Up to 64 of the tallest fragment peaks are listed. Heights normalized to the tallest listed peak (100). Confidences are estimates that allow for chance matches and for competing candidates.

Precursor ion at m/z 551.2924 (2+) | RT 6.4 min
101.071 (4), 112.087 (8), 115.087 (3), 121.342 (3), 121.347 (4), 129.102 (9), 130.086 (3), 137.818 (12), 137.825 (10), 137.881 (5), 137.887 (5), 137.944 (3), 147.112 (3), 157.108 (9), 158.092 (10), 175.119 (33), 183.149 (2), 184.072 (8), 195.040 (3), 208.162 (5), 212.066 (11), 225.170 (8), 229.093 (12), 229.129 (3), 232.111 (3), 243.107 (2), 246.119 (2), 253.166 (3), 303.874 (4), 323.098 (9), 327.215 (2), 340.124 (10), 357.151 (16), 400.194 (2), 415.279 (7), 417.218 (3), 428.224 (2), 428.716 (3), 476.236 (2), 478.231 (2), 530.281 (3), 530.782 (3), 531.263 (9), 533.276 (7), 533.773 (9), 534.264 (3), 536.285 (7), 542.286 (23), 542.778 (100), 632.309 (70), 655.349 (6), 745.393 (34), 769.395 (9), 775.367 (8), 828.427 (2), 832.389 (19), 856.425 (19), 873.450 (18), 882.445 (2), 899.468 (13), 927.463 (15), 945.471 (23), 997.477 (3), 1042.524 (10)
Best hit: RLGPGSSGGSAR
Confidence: 99%
Alternative assignments: none found
Monoisotopic mass: 1100.5687 Da
Mass error: +1.4 ppm
Share of listed intensity explained: 47%
Cleavages seen: 8 of 11
Source protein: Transmembrane protein 11, mitochondrial (TMEM11, P17152)
Organism: Homo sapiens
Precursor neutral mass: 1100.570 Da
Order not shown by the fragments: P4-S6
Peaks accounted for: {"imm(R-NH3)": 112.087, "y1-H2O": 157.108, "y1-NH3": 158.092, "y1": 175.119, "y2-NH3": 229.129, "b2-NH3": 253.166, "b3": 327.215, "b10++": 428.716, "y6": 534.264, "parent-H2O++": 542.286, "parent-NH3++": 542.778, "b7": 655.349, "b9": 769.395, "y9": 775.367, "a10": 828.427, "y10": 832.389, "b10": 856.425, "a11": 899.468, "b11": 927.463, "y11": 945.471}

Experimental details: Sample: Homo sapiens. Conditions of this sample: material: right atrium biopsy; clinical group: mitral valve regurgitation; fraction: 6. Proteolysis: trypsin. Fragmentation: HCD; instrument: Q Exactive.